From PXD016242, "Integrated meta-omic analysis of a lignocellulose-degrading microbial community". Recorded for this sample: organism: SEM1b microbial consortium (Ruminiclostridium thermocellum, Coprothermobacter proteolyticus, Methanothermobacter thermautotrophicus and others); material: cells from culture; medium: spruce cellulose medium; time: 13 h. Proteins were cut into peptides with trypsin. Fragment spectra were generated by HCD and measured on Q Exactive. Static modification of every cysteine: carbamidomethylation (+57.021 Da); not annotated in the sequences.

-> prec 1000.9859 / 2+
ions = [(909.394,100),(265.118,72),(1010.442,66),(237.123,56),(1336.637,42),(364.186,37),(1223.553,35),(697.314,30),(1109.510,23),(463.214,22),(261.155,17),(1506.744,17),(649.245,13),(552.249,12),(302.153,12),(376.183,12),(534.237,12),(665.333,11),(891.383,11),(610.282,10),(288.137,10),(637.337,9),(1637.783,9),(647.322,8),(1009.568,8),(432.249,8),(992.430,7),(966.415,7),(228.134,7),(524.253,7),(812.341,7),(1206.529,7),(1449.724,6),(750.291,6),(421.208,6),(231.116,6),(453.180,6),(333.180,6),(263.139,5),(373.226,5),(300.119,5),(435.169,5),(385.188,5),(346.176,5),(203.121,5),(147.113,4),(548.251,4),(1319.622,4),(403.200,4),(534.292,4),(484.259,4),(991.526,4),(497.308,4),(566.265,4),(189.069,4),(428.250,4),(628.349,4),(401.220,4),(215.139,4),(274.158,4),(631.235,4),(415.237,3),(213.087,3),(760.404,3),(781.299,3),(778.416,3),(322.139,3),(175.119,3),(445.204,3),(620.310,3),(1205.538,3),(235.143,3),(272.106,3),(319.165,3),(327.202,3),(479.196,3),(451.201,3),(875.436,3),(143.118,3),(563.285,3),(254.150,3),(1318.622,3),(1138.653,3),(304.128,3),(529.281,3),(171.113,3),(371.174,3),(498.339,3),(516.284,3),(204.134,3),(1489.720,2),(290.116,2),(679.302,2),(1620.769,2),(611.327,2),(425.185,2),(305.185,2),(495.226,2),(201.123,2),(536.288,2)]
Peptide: TYVMGILNVTPDSFSDGGK
Chance of being right: 0.99
Modifications: none
Molecular formula: C88H137N21O30S
Calculated mass: 1999.9561 Da
Cleavages seen: 17 of 18
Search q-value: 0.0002
Protein match: Dihydropteroate synthase (Cthe_2581, A3DIK2)
Protein positions: 139-157
Neutral mass: 1999.957 Da
Residues whose order the peaks leave open: T1-Y2
Fragment assignments: y9 = 909.39, b2 = 265.12, y10 = 1010.44, a2 = 237.12, y13 = 1336.64, b3 = 364.19, y12 = 1223.55, y7 = 697.31, y11 = 1109.51, y5 = 463.21, y3 = 261.16, y15 = 1506.74, int(PDSFSD) = 649.25, b5 = 552.25, int(MGI) = 302.15, y4 = 376.18, b5-H2O = 534.24, b6 = 665.33, y9-H2O = 891.38, y6 = 610.28, int(VMG) = 288.14, a6 = 637.34, y16 = 1637.78, b6-H2O = 647.32, y10-H2O = 992.43, int(LN) = 228.13, a5 = 524.25, y8 = 812.34, y12-NH3 = 1206.53, y14 = 1449.72, int(VM) = 231.12, int(YV) = 263.14, int(PDS) = 300.12, b3-H2O = 346.18, int(VM-CO) = 203.12, y1 = 147.11, y13-H2O 13C = 1319.62, b9 = 991.53, int(MG) = 189.07, int(LNVT) = 428.25, int(VMGI) = 401.22, int(MGIL) = 415.24, int(PD) = 213.09, b7-H2O = 760.40, b7 = 778.42, int(SFS) = 322.14, y5-H2O = 445.20, y12-H2O = 1205.54, int(YV-CO) = 235.14, int(LNV) = 327.20, int(YVMG) = 451.20, b8-NH3 = 875.44, int(GI-CO) = 143.12, y13-H2O = 1318.62, int(SFS-H2O) = 304.13, int(GI) = 171.11, y2 = 204.13, y15-NH3 = 1489.72, y7-H2O = 679.30, y16-NH3 = 1620.77, b4 = 495.23, int(VT) = 201.12